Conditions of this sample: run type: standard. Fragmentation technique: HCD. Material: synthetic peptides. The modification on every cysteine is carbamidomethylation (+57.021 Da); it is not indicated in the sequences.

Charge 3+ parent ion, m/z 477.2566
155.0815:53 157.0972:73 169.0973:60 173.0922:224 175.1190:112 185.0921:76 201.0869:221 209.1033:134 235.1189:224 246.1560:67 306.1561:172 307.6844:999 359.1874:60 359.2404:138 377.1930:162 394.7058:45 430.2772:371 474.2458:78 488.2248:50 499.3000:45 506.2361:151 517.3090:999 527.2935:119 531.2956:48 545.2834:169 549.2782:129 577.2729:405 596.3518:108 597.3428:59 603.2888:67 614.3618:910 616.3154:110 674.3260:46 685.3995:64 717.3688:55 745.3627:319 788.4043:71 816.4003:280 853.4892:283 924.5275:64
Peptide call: AEAPHAPAAPSALAR [99%]
Modifications: none
Calculated monoisotopic mass: 1428.7474 Da
Precursor mass error: +0.4 ppm
Cleavages seen: 12 of 14
Peak labels: [(157.10, "internal PS-CO"), (169.10, "internal AP"), (173.09, "a2"), (175.12, "y1"), (185.09, "internal PS"), (201.09, "b2"), (209.10, "internal HA"), (235.12, "internal PH"), (246.16, "y2"), (306.16, "internal APH"), (307.68, "y6 2+"), (359.24, "y3"), (377.19, "internal APHA"), (430.28, "y4"), (474.25, "internal PHAPA"), (488.22, "b5-H2O"), (499.30, "y5-H2O"), (506.24, "b5"), (517.31, "y5"), (531.30, "y11 2+"), (545.28, "internal PHAPAA"), (549.28, "a6"), (577.27, "b6"), (596.35, "y6-H2O"), (614.36, "y6"), (674.33, "b7"), (685.40, "y7"), (717.37, "a8"), (745.36, "b8"), (788.40, "a9"), (816.40, "b9"), (853.49, "y9"), (924.53, "y10")]